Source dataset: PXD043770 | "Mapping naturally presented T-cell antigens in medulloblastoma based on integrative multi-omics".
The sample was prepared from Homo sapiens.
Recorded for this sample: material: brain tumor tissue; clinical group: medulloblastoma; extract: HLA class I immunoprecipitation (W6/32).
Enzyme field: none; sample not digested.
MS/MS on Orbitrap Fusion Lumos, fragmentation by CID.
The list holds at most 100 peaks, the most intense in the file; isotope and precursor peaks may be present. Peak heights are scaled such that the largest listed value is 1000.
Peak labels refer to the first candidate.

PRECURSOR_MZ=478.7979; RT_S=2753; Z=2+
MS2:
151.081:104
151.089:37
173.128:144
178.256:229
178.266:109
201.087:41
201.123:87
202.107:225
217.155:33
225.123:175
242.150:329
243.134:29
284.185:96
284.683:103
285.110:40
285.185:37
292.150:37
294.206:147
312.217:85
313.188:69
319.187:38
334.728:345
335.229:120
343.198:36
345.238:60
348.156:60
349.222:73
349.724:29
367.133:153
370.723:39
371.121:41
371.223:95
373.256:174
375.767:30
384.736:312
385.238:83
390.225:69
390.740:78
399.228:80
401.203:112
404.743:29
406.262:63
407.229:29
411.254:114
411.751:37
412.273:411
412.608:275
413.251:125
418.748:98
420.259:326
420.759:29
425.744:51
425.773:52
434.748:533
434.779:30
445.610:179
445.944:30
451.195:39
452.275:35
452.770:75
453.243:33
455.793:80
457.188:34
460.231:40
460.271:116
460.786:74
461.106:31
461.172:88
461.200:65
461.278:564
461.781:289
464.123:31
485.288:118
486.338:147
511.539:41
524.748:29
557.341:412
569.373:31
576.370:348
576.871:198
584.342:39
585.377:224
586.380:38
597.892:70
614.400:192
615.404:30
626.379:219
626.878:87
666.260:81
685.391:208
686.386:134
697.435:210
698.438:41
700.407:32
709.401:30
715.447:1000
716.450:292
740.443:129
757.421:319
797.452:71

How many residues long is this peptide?
It contains 8 residues.

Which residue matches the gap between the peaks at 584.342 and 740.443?
Observed difference: 156.101. Matching residue: arginine (R). Residue mass: 156.101.

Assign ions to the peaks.
y2 217.16; y3 373.26; y4 486.34; y5 614.40; y6 715.45; b2 242.15; b3 343.20; b5 584.34; b6 740.44; b6++ 370.72; b7++ 420.26; y6-H2O 697.44; y6-H2O++ 349.22; y7-H2O++ 413.25; b2-NH3 225.12; b4-H2O 453.24; b7-H2O++ 411.25; y6-H2O++ iso1 349.72; b7++ iso1 420.76; y5 iso1 615.40; y6-H2O iso1 698.44; y6 iso1 716.45

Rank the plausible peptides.
IQTQIRVV 99%

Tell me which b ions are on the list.
b2, b3, b5, b6 and b7.

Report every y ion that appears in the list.
y2, y3, y4, y5 and y6.

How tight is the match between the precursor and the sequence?
We calculate m/z 478.7980, so the error is -0.2 ppm.

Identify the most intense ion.
Peak m/z 715.447 -> y6: the last 6 residues (TQIRVV), charge 1+.